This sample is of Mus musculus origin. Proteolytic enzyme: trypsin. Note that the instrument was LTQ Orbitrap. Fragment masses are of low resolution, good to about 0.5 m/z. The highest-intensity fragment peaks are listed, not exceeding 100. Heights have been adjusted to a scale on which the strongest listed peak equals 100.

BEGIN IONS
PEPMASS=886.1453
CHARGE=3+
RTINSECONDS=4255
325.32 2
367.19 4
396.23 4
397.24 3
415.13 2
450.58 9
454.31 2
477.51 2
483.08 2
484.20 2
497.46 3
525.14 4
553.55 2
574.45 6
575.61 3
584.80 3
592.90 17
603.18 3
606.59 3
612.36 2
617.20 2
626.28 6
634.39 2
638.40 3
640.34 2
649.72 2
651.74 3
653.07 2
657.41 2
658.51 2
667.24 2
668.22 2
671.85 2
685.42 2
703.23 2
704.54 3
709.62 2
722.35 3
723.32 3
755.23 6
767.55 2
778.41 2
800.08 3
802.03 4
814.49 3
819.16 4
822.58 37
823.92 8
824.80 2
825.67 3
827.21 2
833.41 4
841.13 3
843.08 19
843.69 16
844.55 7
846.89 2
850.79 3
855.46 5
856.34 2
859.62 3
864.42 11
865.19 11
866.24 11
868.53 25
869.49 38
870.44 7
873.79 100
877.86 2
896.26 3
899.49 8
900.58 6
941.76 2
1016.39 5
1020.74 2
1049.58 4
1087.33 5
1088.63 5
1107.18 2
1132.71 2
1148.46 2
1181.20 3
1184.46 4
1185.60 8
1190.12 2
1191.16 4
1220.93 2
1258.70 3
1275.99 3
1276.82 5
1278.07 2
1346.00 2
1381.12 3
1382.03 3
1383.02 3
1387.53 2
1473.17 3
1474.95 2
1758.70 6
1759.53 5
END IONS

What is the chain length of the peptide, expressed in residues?
Residues: 28.

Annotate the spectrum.
y4 477.51
y5 574.45
y8 899.49
y8(2+) 450.58
y11(2+) 592.90
y14(2+) 755.23
y17(2+) 868.53
y20(2+) 1016.39
y22(2+) 1087.33
b10 822.58
b13 1049.58
b15 1276.82
b5-NH3 396.23
y8 isotope 900.58

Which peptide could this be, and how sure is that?
AVQGGAAAPVVGAVQPVPGMPPMPQAPR[+6.0201]
P(correct): 99%

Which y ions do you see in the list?
y4, y5, y8, y11, y14, y17, y20 and y22.

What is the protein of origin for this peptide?
U1 small nuclear ribonucleoprotein A (Snrpa, Q62189), residues 130 to 157.